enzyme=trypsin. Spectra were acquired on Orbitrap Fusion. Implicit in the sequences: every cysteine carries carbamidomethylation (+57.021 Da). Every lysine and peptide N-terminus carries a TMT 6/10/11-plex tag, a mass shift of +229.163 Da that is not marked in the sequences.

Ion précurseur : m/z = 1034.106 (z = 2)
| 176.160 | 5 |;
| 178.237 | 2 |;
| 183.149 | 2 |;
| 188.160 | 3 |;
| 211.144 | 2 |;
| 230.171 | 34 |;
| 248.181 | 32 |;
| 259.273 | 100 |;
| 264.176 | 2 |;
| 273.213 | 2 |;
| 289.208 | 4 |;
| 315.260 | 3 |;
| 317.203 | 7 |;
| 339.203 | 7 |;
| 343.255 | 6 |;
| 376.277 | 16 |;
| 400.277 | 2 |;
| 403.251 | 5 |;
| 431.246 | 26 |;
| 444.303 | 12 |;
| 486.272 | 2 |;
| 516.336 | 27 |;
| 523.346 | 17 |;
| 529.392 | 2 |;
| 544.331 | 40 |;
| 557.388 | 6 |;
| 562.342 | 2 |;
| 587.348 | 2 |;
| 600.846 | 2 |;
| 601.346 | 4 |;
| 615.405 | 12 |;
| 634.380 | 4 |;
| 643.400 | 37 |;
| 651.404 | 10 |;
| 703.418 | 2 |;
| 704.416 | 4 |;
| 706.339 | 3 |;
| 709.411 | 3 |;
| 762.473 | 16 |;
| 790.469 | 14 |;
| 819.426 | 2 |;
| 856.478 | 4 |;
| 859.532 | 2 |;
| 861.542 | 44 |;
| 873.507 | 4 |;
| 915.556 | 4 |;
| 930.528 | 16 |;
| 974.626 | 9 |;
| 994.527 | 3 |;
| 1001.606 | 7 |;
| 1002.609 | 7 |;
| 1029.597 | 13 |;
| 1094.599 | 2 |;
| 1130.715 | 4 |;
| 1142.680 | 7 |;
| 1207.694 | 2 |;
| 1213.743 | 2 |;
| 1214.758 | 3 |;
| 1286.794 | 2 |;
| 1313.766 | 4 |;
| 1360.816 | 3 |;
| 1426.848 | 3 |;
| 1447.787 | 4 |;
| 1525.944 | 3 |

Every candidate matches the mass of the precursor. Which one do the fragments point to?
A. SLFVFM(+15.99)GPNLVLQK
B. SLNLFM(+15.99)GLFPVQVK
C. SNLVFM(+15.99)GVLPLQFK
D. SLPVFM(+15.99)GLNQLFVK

Choice C (SNLVFM(+15.99)GVLPLQFK).

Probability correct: 99%
Peak assignments: 183.15: internal-LP-28, 211.14: internal-LP, 230.17: intact tag, 289.21: a1, 317.20: b1, 339.20: internal-PLQ, 376.28: y1, 403.25: a2, 431.25: b2, 486.27: internal-PLQF, 516.34: a3, 523.35: y2, 544.33: b3, 615.41: a4, 634.38: y3-17, 643.40: b4, 651.40: y3, 762.47: a5, 790.47: b5, 861.54: y5, 873.51: b6-64, 930.53: b7-64, 974.63: y6, 994.53: b7, 1029.60: b8-64, 1130.72: y8, 1142.68: b9-64, 1360.82: y10-64